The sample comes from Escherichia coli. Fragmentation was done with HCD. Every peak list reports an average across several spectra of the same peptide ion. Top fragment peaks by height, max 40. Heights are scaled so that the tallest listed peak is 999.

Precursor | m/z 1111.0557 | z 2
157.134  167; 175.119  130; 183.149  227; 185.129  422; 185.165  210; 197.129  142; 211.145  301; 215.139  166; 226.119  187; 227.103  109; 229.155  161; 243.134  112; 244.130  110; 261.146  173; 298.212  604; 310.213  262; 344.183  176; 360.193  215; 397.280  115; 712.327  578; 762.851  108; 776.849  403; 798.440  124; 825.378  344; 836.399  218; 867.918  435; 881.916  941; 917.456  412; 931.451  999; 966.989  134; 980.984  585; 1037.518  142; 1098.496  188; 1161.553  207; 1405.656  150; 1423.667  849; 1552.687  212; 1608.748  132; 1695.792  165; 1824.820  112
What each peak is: 261.15: y2 +IE, 1608.75: y14, 1695.79: y15 +S, 1824.82: y16 +E, 185.13: b2 +AI, 298.21: b3 +L, 397.28: b4 +V, 798.44: b8, 1161.55: b11 +PVE[+37.9559], 1423.67: b13 +FD, 1552.69: b14 +E, 243.13: y2-H2O, 1405.66: b13-H2O, 157.13: a2, 310.21: internal-PLV
Top hit: AILVESGQPVEFDEPLVVIE with a potassium ion in place of a proton (+37.956 Da); the site is not settled - high, 99%
Protein: Biotin carboxyl carrier protein of acetyl-CoA carboxylase (accB, P0ABD8)